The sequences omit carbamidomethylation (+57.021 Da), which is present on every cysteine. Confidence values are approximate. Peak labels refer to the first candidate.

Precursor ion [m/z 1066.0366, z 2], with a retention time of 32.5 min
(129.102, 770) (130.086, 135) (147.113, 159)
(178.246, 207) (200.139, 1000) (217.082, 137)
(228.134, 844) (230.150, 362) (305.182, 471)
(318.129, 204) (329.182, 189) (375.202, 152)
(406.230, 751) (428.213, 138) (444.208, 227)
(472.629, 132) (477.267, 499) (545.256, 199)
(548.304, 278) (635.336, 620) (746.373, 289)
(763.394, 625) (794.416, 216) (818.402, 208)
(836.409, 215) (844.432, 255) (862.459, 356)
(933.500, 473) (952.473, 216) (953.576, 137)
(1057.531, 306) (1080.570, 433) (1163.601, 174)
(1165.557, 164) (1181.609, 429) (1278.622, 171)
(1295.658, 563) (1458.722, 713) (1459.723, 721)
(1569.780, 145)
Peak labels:
| m/z | ion |
|---|---|
| 129.10 | y(1)-H2O |
| 130.09 | y(1)-NH3 |
| 147.11 | y(1) |
| 200.14 | a(2) |
| 217.08 | internal TD |
| 228.13 | b(2) |
| 230.15 | y(2)-H2O |
| 305.18 | y(3) |
| 318.13 | internal TDT |
| 329.18 | b(3) |
| 406.23 | y(4) |
| 444.21 | b(4) |
| 477.27 | y(5) |
| 545.26 | b(5) |
| 548.30 | y(6) |
| 635.34 | y(7) |
| 746.37 | y(8)-NH3 |
| 763.39 | y(8) |
| 818.40 | b(7)-H2O |
| 836.41 | b(7) |
| 844.43 | y(16)++ |
| 862.46 | y(9) |
| 933.50 | y(10) |
| 952.47 | y(18)++ |
| 1057.53 | parent-NH3++ |
| 1080.57 | y(11) |
| 1163.60 | y(12)-H2O |
| 1181.61 | y(12) |
| 1278.62 | y(13)-NH3 |
| 1295.66 | y(13) |
| 1458.72 | y(14) |
| 1459.72 | y(14) M+1 |
| 1569.78 | y(15)-NH3 |
ID: NLTDTKYNTFAVQSAATGTK (0.99)
PTMs: none
Chemical formula: C92H147N25O33
Intensity explained: 92%
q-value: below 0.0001
Order taken from the database: N1-L2, G18-T19

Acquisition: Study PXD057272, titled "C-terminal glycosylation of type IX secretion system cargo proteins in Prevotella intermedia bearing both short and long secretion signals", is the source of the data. organism=Prevotella intermedia ATCC 25611 = DSM 20706. Experimental condition: strain: ATCC 25611; medium: brain-heart infusion and tryptic soy broth with hemin, vitamin K and cysteine; time: 24 h growth. Proteolytic enzyme: trypsin. The instrument was Orbitrap Fusion Lumos.